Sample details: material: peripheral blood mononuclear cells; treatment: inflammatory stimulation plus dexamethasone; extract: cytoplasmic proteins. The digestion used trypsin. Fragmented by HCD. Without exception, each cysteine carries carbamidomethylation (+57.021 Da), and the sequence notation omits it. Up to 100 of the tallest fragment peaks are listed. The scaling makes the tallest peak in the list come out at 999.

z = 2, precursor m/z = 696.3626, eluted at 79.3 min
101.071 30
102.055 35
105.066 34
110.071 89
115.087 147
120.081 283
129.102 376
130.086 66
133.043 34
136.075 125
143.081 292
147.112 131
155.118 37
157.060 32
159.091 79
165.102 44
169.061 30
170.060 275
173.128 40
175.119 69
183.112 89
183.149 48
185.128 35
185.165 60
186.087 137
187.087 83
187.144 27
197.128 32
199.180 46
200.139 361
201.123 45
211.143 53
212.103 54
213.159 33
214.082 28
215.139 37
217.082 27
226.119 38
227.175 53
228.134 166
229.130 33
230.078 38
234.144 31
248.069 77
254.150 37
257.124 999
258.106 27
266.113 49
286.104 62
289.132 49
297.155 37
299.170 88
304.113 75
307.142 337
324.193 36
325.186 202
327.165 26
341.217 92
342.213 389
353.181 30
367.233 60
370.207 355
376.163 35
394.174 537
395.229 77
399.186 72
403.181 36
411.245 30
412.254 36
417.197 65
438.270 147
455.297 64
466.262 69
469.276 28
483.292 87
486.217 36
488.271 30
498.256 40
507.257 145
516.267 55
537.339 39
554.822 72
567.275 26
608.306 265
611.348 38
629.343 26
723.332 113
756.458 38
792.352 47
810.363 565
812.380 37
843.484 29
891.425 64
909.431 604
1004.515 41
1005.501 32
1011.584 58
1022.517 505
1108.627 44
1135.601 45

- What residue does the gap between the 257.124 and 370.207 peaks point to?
  Observed difference: 113.083. Matching residue: leucine or isoleucine (L/I). Residue mass: 113.084.

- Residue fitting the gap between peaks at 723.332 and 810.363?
  It works out to 87.031, which fits serine (S) (residue mass 87.032).

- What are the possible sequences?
  #1 AANILVSDTLSCK (0.99)

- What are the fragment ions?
  115.087: a2
129.102: y1-18
130.086: y1-17
133.043: immonium C(cam)
143.081: b2
147.112: y1
173.128: internal LS-28
183.112: internal LS-18
185.165: internal LV-28
186.087: internal AN
187.144: internal TL-28
197.128: internal TL-18
199.180: internal IL-28
200.139: internal NI-28
201.123: internal LS
213.159: internal LV
215.139: internal TL
217.082: internal DT
227.175: internal IL
228.134: internal NI
229.130: a3
248.069: internal SC
257.124: b3
286.104: internal SDT-18
289.132: y2-18
299.170: internal ANI
304.113: internal SDT
307.142: y2
341.217: internal NIL
342.213: a4
353.181: b4-17
370.207: b4
376.163: y3-18
394.174: y3
403.181: internal VSDT
412.254: internal ANIL
417.197: internal SDTL
455.297: a5
466.262: b5-17
483.292: b5
507.257: y4
608.306: y5
723.332: y6
792.352: y7-18
810.363: y7
891.425: y8-18
909.431: y8
1022.517: y9
1135.601: y10

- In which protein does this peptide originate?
  Tyrosine-protein kinase Lck (LCK, P06239), residues 367 to 379.